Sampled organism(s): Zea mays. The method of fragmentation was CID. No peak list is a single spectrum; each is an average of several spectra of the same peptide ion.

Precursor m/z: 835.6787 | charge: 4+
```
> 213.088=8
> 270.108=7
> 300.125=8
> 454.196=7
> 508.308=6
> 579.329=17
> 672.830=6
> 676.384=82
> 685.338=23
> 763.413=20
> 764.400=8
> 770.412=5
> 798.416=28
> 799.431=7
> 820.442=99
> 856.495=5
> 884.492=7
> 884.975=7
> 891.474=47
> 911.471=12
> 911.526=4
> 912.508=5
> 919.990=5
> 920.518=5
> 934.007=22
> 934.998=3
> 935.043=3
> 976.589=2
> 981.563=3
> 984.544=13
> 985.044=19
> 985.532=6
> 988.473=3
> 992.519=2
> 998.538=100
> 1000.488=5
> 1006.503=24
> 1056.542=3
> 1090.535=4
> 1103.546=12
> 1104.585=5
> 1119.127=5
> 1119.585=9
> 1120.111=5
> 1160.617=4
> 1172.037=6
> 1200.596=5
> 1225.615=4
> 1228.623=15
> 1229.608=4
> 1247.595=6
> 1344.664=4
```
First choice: AREEQALLSTEIVNRGVEPSGPDAGSPAFSVR (confidence 99%)
Modifications: none
Bond coverage: 18 of 31
Explained peaks:
```
> 213.088=8 internal PD
> 270.108=7 internal GPD
> 300.125=8 unassigned
> 454.196=7 internal PSGPD
> 508.308=6 y4
> 579.329=17 y5
> 672.830=6 y14++
> 676.384=82 y6
> 685.338=23 b6
> 763.413=20 y7
> 764.400=8 unassigned
> 770.412=5 a7
> 798.416=28 b7
> 799.431=7 b7 isotope
> 820.442=99 y8
> 856.495=5 unassigned
> 884.492=7 b16++
> 884.975=7 unassigned
> 891.474=47 y9
> 911.471=12 b8
> 911.526=4 unassigned
> 912.508=5 unassigned
> 919.990=5 unassigned
> 920.518=5 unassigned
> 934.007=22 b17++
> 934.998=3 unassigned
> 935.043=3 unassigned
> 976.589=2 unassigned
> 981.563=3 unassigned
> 984.544=13 unassigned
> 985.044=19 unassigned
> 985.532=6 unassigned
> 988.473=3 y10-H2O
> 992.519=2 unassigned
> 998.538=100 b9
> 1000.488=5 unassigned
> 1006.503=24 y10
> 1056.542=3 y21++
> 1090.535=4 unassigned
> 1103.546=12 y11
> 1104.585=5 unassigned
> 1119.127=5 b21++
> 1119.585=9 unassigned
> 1120.111=5 unassigned
> 1160.617=4 y12
> 1172.037=6 unassigned
> 1200.596=5 unassigned
> 1225.615=4 unassigned
> 1228.623=15 b11
> 1229.608=4 y13-H2O
> 1247.595=6 y13
> 1344.664=4 y14
```